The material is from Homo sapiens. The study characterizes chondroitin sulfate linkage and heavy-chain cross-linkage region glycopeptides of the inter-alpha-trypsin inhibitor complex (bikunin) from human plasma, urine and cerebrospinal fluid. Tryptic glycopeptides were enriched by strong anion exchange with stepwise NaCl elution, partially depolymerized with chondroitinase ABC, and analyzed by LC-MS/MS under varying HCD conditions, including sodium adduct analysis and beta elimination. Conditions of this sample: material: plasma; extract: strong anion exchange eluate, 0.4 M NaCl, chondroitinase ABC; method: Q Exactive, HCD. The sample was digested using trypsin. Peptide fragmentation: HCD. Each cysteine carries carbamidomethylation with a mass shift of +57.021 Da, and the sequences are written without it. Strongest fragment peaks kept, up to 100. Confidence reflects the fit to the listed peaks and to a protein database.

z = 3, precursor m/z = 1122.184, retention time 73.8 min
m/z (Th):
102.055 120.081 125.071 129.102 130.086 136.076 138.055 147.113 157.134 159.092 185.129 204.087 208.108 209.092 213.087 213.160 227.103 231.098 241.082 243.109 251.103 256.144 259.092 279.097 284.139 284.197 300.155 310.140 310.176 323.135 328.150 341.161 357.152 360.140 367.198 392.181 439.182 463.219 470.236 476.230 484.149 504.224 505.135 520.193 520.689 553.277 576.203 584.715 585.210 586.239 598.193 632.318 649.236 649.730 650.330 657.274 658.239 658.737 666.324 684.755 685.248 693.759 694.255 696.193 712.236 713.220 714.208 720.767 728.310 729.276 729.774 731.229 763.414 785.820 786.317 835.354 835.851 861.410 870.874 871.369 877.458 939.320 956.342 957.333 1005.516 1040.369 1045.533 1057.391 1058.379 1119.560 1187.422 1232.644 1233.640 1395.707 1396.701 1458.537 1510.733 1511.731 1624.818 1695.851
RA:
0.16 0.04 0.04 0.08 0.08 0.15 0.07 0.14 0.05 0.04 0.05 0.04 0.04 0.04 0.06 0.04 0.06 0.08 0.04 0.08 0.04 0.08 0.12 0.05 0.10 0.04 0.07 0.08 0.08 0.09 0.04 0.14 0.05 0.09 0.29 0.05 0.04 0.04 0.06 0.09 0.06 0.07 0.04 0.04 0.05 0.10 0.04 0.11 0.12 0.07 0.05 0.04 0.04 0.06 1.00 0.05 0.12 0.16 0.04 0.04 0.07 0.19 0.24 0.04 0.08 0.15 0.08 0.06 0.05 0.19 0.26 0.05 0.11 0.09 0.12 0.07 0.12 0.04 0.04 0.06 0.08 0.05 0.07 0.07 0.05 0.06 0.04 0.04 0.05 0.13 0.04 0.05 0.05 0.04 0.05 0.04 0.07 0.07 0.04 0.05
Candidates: {"Q(+0.98)PNCDDPETEEAALVAIDYINQNLPWGYK": 0.65, "QPN(+0.98)CDDPETEEAALVAIDYINQNLPWGYK": 0.35}
Too few site-determining ions to place the modification firmly.
Source protein: Alpha-2-HS-glycoprotein (AHSG, P02765) | Species: Homo sapiens
Annotation, assuming the first: y1 = 147.113 | y2 = 310.176 | y3 = 367.198 | y4 = 553.277 | y5 = 650.330 | y6 = 763.414 | y7 = 877.458 | y8 = 1005.516 | y9 = 1119.560 | y10 = 1232.644 | y11 = 1395.707 | y12 = 1510.733 | b2 = 227.103 | b6 = 731.229 | b8 = 957.333 | b9 = 1058.379 | b10 = 1187.422 | b13 = 1458.537 | y1-H2O = 129.102 | y1-NH3 = 130.086 | b2-H2O = 209.092 | b3-H2O = 323.135 | b4-NH3 = 484.149 | b5-H2O = 598.193 | b6-H2O = 713.220 | b6-NH3 = 714.208 | b8-H2O = 939.320 | b9-H2O = 1040.369 | a1 = 102.055 | int(AL-CO) = 157.134 | int(AL) = 185.129 | int(DP) = 213.087 | int(LV) = 213.160 | int(ET) = 231.098 | int(EE-H2O) = 241.082 | int(NQ) = 243.109 | int(DY-CO) = 251.103 | int(PW-CO) = 256.144 | int(EE) = 259.092 | int(DY) = 279.097 | int(PW) = 284.139 | int(ALV) = 284.197 | int(AID) = 300.155 | int(PET-H2O) = 310.140 | int(PET) = 328.150 | int(PWG) = 341.161 | int(NQN) = 357.152 | int(ETE) = 360.140 | int(IDY) = 392.181 | int(AIDY) = 463.219 | int(INQN) = 470.236 | int(PWGY) = 504.224 | int(NCDD) = 505.135 | int(PETEE) = 586.239 | int(PETEEA) = 657.274 | imm Y = 136.076 | imm W = 159.092 | y10 iso1 = 1233.640 | y11 iso1 = 1396.701 | y12 iso1 = 1511.731